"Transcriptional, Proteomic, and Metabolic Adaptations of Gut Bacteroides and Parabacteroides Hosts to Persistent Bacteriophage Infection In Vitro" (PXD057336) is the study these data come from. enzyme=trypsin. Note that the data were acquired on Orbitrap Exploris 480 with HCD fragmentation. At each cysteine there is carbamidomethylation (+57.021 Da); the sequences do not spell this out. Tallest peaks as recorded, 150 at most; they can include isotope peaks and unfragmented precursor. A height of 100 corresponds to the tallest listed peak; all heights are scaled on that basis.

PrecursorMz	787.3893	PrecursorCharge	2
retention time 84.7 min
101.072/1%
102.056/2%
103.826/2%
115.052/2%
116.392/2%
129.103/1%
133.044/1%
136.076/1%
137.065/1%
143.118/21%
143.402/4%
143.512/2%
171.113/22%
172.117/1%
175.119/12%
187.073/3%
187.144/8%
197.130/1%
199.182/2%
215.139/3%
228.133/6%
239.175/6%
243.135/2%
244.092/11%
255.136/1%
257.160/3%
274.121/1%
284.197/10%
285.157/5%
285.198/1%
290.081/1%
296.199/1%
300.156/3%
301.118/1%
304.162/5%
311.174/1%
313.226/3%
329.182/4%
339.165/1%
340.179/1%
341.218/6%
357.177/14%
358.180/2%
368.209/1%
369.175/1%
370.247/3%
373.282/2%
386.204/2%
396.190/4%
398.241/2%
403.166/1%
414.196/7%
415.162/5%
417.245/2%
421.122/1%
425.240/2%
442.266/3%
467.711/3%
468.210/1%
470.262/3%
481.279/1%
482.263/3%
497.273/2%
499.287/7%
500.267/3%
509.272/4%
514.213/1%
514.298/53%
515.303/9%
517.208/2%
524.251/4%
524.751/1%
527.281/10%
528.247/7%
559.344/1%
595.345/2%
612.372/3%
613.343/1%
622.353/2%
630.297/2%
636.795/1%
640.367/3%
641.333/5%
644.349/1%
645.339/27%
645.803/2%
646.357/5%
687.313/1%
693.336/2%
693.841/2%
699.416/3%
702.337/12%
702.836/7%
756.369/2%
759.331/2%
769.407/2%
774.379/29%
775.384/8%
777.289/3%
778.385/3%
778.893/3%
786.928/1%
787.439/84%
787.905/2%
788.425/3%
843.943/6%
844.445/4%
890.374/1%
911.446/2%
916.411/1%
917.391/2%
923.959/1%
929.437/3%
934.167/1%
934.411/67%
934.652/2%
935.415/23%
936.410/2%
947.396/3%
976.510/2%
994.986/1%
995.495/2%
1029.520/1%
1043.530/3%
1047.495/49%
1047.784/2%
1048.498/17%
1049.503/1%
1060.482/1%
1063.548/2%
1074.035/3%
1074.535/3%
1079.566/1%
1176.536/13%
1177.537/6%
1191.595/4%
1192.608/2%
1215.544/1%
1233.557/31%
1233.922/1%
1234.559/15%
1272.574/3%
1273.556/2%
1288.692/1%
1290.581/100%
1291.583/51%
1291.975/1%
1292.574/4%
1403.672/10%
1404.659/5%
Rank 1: GLIGGELCEMPLER, near certain
Elemental formula: C66H112N18O22S2 | Theoretical neutral mass: 1572.7640 Da | Precursor mass error: +0.0 ppm | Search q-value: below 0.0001 | Source protein: ATP synthase subunit alpha (atpA, A0A6N2U709) | Residues: 121-134 | Organism: Bacteroides intestinalis | Residues whose order the peaks leave open: G1-L2
Identified fragments: imm(E) at 102.056; internal GG at 115.052; imm(C(cam)) at 133.044; a(2) at 143.118; b(2) at 171.113; b(2) isotope at 172.117; y(1) at 175.119; internal GE at 187.073; internal EL-CO at 215.139; internal IGG at 228.133; internal EL at 243.135; internal GGE at 244.092; internal LC at 274.121; b(3) at 284.197; b(3) isotope at 285.198; internal CE at 290.081; internal GEL at 300.156; y(2) at 304.162; a(4) at 313.226; b(4) at 341.218; internal IGGE at 357.177; internal IGGE isotope at 358.180; a(5) at 370.247; b(5) at 398.241; internal ELC at 403.166; y(3) at 417.245; internal CEM at 421.122; y(7)++ at 467.711; y(7)++ isotope at 468.210; y(4)-NH3 at 497.273; a(6) at 499.287; b(6)-H2O at 509.272; y(4) at 514.298; y(4) isotope at 515.303; y(8)++ at 524.251; y(8)++ isotope at 524.751; b(6) at 527.281; a(7) at 612.372; b(7)-H2O at 622.353; y(11)-H2O++ at 636.795; b(7) at 640.367; y(5) at 645.339; y(12)-H2O++ at 693.336; y(12)-H2O++ isotope at 693.841; y(12)++ at 702.337; y(12)++ isotope at 702.836; y(6)-H2O at 756.369; y(6) at 774.379; y(6) isotope at 775.384; precursor-H2O++ at 778.385; precursor-H2O++ isotope at 778.893; y(7)-NH3 at 917.391; b(9) at 929.437; y(7) at 934.411; y(7) isotope at 935.415; y(7) 2nd isotope at 936.410; y(8) at 1047.495; y(8) isotope at 1048.498; y(8) 2nd isotope at 1049.503; b(10) at 1060.482; y(9) at 1176.536; y(9) isotope at 1177.537; y(10)-H2O at 1215.544; y(10) at 1233.557; y(10) isotope at 1234.559; y(11)-H2O at 1272.574; y(11)-NH3 at 1273.556; y(11) at 1290.581; y(11) isotope at 1291.583; y(12) at 1403.672